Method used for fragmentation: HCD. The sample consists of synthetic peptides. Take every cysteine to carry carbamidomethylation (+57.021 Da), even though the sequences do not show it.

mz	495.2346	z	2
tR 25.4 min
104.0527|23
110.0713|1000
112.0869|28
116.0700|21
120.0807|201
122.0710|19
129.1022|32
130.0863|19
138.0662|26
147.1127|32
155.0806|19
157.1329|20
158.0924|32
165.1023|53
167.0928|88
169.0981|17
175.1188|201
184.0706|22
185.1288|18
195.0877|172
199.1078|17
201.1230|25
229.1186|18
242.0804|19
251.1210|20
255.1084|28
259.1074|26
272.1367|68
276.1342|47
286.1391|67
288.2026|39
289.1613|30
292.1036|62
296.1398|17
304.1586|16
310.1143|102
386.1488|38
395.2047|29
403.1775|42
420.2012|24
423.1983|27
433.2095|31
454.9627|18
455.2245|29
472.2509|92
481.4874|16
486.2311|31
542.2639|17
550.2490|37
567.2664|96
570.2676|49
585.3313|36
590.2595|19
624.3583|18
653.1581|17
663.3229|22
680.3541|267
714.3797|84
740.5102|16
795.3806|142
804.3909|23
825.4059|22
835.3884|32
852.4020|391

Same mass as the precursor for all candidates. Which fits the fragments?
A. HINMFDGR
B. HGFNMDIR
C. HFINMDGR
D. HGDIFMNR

Choice D (HGDIFMNR).

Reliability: high, 99%
Identified fragments: 175.1188 y1; 289.1613 y2; 420.2012 y3; 567.2664 y4; 680.3541 y5; 795.3806 y6; 852.4020 y7; 195.0877 b2; 310.1143 b3; 423.1983 b4; 570.2676 b5; 158.0924 y1-NH3; 272.1367 y2-NH3; 403.1775 y3-NH3; 550.2490 y4-NH3; 663.3229 y5-NH3; 292.1036 b3-H2O; 167.0928 a2; 395.2047 a4; 486.2311 precursor-H2O++; 201.1230 internal-DI-CO; 229.1186 internal-DI; 286.1391 internal-GDI; 433.2095 internal-GDIF; 104.0527 imm M; 110.0713 imm H; 112.0869 imm R-NH3; 120.0807 imm F